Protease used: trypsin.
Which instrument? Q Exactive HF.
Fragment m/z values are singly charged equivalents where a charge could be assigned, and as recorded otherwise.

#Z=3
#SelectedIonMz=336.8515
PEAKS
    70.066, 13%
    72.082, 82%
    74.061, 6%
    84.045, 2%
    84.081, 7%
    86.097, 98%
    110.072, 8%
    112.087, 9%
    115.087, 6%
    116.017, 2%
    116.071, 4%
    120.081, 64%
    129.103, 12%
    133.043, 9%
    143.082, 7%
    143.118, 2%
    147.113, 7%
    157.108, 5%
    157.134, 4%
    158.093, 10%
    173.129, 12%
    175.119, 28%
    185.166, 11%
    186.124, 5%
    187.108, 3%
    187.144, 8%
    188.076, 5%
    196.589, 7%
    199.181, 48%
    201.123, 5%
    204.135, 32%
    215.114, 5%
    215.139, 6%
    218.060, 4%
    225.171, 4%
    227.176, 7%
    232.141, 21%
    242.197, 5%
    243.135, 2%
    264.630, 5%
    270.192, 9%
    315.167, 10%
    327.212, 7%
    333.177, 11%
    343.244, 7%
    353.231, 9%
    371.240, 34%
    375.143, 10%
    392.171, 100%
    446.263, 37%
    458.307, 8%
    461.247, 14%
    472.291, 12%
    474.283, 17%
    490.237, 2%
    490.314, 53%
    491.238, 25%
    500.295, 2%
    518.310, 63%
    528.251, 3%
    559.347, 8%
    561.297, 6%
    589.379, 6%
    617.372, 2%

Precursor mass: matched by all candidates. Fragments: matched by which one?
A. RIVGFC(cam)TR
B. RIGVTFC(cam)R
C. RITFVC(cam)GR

Candidate C: RITFVC(cam)GR. How many b and y ions match? 2 for A, 3 for B and 10 for C.

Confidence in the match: 0.99
Fragment annotation:
V immonium 72.082
T immonium 74.061
L/I immonium 86.097
R-NH3 immonium 112.087
F immonium 120.081
C(cam) immonium 133.043
y1-H2O 157.108
y1-NH3 158.093
y1 175.119
b3(2+) 186.124
internal IT-CO 187.144
y3-NH3(2+) 188.076
y3(2+) 196.589
y2-NH3 215.114
internal IT 215.139
internal C(cam)G 218.060
y2 232.141
a2 242.197
b2 270.192
a3 343.244
b3-H2O 353.231
b3 371.240
y3-NH3 375.143
y3 392.171
a4 490.314
y4 491.238
b4-H2O 500.295
b4 518.310
a5 589.379
b5 617.372